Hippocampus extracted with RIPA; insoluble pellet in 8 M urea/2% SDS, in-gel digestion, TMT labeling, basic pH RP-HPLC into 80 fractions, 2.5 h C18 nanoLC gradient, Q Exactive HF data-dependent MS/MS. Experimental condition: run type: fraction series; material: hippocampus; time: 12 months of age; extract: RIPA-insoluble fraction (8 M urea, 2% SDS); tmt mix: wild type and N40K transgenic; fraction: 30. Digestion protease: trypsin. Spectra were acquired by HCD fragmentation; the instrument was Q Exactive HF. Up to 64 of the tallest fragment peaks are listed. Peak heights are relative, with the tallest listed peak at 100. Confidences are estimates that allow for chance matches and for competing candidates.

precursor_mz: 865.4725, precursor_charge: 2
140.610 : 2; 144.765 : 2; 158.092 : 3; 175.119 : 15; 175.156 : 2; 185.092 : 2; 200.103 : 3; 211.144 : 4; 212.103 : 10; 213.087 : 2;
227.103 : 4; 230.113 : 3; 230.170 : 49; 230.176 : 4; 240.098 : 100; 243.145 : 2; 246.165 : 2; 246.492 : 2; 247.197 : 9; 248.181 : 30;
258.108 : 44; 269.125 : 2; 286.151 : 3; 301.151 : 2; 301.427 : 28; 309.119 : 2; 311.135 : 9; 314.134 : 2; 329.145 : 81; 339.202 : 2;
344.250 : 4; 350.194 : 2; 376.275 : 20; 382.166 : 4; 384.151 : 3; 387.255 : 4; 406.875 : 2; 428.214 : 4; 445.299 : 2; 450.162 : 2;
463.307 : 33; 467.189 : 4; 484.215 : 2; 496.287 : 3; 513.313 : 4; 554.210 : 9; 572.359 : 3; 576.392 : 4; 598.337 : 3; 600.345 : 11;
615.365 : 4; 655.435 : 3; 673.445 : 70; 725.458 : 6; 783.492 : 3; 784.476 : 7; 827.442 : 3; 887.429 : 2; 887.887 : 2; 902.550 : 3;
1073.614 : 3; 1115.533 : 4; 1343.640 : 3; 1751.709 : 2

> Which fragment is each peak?
y1 +K(tmt) 376.275
y2 +S 463.307
y3 +L 576.392
y4 +P 673.445
y6 +TQ 902.550
y8 +NG 1073.614
b2 +(ac)-SQ 258.108
b3 +A 329.145
b4 +V 428.214
y2-H2O 445.299
y4-H2O 655.435
y5-H2O 783.492
y5-NH3 784.476
b2-H2O 240.098
b3-H2O 311.135
a2 230.113
a3 301.151
QA internal 200.103
PL internal 211.144
QPL internal 339.202
cleaved tag 230.170

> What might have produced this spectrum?
(ac)-SQAVQTNGTQPLSK(tmt)
Assignment confidence: near certain, 99%